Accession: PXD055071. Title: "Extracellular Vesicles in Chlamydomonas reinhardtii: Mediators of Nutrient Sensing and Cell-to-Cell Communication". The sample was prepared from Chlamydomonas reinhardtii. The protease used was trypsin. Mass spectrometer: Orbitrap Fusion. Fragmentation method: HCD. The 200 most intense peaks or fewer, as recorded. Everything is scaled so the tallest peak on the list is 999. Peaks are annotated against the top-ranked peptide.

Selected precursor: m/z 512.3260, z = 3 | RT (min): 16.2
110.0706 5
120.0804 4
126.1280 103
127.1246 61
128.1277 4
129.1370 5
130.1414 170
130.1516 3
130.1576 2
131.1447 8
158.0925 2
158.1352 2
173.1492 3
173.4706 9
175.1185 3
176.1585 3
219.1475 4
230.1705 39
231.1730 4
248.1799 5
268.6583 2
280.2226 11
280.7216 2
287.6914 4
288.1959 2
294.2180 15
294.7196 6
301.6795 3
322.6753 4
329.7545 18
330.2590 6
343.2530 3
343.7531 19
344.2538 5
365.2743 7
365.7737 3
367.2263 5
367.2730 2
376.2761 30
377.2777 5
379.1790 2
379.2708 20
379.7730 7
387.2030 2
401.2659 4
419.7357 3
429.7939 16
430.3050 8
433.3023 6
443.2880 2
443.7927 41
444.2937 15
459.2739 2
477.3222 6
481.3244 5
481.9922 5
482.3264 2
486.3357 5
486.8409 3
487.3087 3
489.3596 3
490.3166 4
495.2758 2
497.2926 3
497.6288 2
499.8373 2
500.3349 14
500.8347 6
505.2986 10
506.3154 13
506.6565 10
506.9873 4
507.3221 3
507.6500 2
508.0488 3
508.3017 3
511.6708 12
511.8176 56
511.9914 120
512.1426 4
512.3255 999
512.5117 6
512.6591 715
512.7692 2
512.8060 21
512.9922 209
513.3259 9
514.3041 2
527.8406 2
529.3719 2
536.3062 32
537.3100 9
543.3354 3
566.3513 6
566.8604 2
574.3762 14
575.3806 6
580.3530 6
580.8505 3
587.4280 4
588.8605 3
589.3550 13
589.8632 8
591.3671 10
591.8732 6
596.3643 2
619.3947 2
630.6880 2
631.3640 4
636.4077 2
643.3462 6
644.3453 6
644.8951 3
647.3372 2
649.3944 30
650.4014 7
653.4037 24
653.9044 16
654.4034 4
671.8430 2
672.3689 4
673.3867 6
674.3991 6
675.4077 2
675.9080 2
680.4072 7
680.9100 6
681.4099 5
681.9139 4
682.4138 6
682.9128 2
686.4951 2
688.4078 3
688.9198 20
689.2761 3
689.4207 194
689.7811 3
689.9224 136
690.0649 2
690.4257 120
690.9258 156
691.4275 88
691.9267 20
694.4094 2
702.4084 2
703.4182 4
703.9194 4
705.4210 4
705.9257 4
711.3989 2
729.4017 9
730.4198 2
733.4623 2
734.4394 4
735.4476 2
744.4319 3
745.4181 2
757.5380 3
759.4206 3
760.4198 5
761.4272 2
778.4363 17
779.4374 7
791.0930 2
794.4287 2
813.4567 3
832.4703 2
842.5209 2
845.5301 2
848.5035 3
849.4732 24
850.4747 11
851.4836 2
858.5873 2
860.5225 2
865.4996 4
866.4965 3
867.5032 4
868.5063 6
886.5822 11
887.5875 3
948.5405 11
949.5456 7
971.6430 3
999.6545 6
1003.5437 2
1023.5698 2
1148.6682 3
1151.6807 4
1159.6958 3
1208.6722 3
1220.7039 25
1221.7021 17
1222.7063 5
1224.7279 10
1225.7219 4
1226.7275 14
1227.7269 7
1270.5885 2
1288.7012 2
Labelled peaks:
ion	m/z
p^3	512.33
p^3 M+1	512.66
p^3 M+2	512.99
tag reporter	130.14
tag reporter	126.13
tag reporter	127.12
b4^2	443.79
tag ion	230.17
y2	536.31
y3	649.39
y1	376.28
y5	849.47
b3^2	379.27
b2^2	343.75
y4	778.44
b1^2	294.22
b4^2 M+1	444.29
b5^2	500.33
p-H2O^3	506.32
b4	886.58
y6	948.54
y5 M+1	850.47
p-NH3^3	506.66
p^3 M+3	513.33
y2 M+1	537.31
tag reporter	131.14
y3 M+1	650.40
b3^2 M+1	379.77
y4 M+1	779.44
y6 M+1	949.55
b6^2	580.35
b5	999.65
b5^2 M+1	500.83
b1^2 M+1	294.72
y1 M+1	377.28
tag reporter	129.14
b2^2 M+1	344.25
y4-H2O	760.42
tag reporter	128.13
tag ion M+1	231.17
p-NH3^3 M+1	506.99
b1	587.43
b6^2 M+1	580.85
b4 M+1	887.59
b3	757.54
b6	1159.70
p-NH3^3 M+2	507.32
y4-H2O M+1	761.43
b2	686.50
y5 M+2	851.48
a4	858.59
y2^2	268.66
Top candidate: [TMT6plex]-K[TMT6plex]VAELC[Carbamidomethyl]K[TMT6plex]
Probability correct: 99%
Other candidates: nothing close
Modified residues: a TMT 6/10/11-plex tag on the N-terminus, a TMT 6/10/11-plex tag on K1, carbamidomethylation on C6 and a TMT 6/10/11-plex tag on K7
Chemical formula: C60[13C]12H126N13[15N]3O17S
Theoretical neutral mass: 1533.9521 Da
Mass error: +2.6 ppm
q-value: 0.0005
Observed mass: 1533.956 Da
Order not fixed by the main ion series: none